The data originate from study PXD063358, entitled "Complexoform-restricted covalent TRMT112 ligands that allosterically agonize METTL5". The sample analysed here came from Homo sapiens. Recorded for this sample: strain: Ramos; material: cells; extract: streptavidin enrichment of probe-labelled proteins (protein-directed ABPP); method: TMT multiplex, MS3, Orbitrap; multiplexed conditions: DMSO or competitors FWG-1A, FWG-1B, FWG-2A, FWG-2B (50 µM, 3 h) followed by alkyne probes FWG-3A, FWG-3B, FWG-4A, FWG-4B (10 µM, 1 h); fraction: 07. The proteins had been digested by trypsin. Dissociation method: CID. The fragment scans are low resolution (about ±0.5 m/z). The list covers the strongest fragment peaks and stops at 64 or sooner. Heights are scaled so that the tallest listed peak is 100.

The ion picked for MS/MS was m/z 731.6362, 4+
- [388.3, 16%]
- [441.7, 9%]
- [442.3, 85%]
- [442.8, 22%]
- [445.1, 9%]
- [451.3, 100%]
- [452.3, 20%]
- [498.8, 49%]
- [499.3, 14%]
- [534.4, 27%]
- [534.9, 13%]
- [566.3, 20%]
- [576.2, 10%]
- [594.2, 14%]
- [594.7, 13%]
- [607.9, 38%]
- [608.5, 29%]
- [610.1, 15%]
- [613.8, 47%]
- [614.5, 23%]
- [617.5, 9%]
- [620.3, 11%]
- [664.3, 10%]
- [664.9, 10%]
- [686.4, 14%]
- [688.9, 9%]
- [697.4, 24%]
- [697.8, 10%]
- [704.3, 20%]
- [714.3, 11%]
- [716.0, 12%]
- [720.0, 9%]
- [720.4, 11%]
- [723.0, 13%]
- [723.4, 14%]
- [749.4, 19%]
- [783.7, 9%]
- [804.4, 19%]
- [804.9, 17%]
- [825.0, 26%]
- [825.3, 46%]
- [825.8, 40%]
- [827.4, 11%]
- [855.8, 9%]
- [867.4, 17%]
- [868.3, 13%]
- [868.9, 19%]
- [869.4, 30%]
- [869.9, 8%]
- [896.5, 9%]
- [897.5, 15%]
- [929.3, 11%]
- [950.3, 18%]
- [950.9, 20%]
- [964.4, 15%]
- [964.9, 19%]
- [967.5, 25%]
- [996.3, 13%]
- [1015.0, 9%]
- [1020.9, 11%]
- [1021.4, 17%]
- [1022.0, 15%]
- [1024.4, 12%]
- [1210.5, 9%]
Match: SDLEMQYETLQEELM[Oxidation]ALK[TMTpro]K[TMTpro]
Est. probability: 99%
Modifications: oxidation on M15, a TMTpro tag on K18 and a TMTpro tag on K19 | Precursor mass error: -2.0 ppm | Bonds covered: 9 of 18 | Protein: Keratin, type I cytoskeletal 9 (KRT9, P35527) | Species: Homo sapiens | Measured neutral mass: 2922.516 Da | Stretches of unproven order: S1-E4, T9-L10, Q11-L14, M15-L17
Explained peaks: 442.3 = y2++, 445.1 = b4, 451.3 = y1, 452.3 = y1 iso1, 498.8 = y3++ or b8++, 576.2 = b5, 607.9 = y5++, 704.3 = b6, 867.4 = b7, 964.4 = b16++ or y11++, 996.3 = b8, 1020.9 = b17++, 1210.5 = b10